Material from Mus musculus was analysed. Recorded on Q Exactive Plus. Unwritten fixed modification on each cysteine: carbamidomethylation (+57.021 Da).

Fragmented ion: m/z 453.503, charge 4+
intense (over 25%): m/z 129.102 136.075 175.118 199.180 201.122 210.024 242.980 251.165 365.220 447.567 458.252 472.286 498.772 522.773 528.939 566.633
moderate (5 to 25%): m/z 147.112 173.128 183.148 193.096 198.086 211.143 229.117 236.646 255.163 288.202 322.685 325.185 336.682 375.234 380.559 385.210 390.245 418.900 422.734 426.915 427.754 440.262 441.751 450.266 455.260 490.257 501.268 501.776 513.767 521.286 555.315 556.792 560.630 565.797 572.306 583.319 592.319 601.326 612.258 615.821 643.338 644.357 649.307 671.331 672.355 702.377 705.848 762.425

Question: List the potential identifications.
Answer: KRQCVPLNLTEPSLR
P(correct): 0.99
Lower-ranked matches: none found

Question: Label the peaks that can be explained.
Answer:
y1: 175.118
y4(2+): 236.646
y2: 288.202
int PLN: 325.185
b5(2+): 336.682
y3: 375.234
b6(2+): 385.210
b7(2+): 441.751
y4-NH3: 455.260
y4: 472.286
b8-NH3(2+): 490.257
b8(2+): 498.772
b9(2+): 555.315
y5-H2O: 583.319
y5: 601.326
a5: 644.357
b5: 672.355
y6: 702.377

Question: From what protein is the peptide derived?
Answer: Shugoshin 2A (Sgo2a, Q7TSY8), residues 1145 to 1159.

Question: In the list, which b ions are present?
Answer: b5, b6, b7, b8 and b9.

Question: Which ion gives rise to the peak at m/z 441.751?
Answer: The signal at m/z 441.751 corresponds to b7(2+), namely the first 7 residues (KRQCVPL), charge 2+.